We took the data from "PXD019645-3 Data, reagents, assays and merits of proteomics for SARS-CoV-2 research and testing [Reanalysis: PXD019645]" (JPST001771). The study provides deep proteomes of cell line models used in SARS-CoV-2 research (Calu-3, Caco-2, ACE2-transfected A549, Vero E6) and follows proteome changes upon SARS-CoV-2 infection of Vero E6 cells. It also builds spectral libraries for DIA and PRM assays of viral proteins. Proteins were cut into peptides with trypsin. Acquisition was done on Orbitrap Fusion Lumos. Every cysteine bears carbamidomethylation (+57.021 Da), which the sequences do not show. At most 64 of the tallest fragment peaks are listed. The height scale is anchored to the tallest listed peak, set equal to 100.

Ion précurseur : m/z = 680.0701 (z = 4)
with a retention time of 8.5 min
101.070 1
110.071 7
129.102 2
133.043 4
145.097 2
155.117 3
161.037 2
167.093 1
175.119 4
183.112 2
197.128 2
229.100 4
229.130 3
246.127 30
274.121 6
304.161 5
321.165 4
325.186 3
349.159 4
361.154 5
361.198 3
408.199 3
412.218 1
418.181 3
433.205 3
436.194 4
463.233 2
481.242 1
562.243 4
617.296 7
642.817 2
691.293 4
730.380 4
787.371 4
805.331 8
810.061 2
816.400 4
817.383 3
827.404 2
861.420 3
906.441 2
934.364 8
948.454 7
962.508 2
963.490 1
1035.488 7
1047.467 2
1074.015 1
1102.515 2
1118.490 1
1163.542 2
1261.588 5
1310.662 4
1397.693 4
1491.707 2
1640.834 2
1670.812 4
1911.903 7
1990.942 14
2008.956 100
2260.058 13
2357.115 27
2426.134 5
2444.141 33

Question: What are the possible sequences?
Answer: CLSPGGHPTYRPAYLLENEEEER (0.99)

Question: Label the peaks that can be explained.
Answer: y(16) = 2008.956, y(21) = 2444.141, a(2) = 246.127, y(20) = 2357.115, y(16)-H2O = 1990.942, y(19) = 2260.058, y(6) = 805.331, y(7) = 934.364, b(17)-NH3^2+ = 948.454, immonium H = 110.071, y(15) = 1911.903, b(2) = 274.121, b(3) = 361.154, y(2) = 304.161, y(21)-H2O = 2426.134, y(4) = 562.243, y(5) = 691.293, a(1) = 133.043, b(15) = 1670.812, y(1) = 175.119, int. PGGH = 349.159, y(3) = 433.205, y(8) = 1047.467, y(12) = 1491.707

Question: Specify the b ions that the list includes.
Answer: b2, b3 and b15.